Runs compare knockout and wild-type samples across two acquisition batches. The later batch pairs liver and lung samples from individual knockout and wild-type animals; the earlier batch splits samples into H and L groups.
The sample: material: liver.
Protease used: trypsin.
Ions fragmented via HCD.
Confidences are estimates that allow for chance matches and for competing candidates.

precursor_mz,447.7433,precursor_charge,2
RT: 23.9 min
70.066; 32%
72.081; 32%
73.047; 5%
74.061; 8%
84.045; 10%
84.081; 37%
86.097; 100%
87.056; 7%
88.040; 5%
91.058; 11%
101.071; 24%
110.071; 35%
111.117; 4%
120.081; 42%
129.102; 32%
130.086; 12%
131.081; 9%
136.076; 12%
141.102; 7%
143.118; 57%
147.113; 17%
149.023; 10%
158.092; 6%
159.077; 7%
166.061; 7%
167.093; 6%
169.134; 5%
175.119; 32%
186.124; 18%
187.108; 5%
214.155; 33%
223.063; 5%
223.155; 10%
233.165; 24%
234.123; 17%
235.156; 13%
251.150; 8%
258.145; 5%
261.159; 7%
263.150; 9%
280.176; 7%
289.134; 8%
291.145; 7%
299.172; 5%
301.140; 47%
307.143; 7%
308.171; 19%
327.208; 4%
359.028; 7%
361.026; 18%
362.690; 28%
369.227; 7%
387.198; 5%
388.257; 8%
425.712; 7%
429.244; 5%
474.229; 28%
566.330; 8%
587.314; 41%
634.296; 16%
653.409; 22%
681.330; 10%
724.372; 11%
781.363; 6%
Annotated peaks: 175.119: y1, 387.198: y3, 474.229: y4, 587.314: y5, 724.372: y6, 362.690: y6(2+), 308.171: b2, 158.092: y1-17, 143.118: a1, 280.176: a2, 70.066: imm P, 86.097: imm L/I, 88.040: imm D, 110.071: imm H
Peptide: [+57.0215]-LHISPDR [favoured]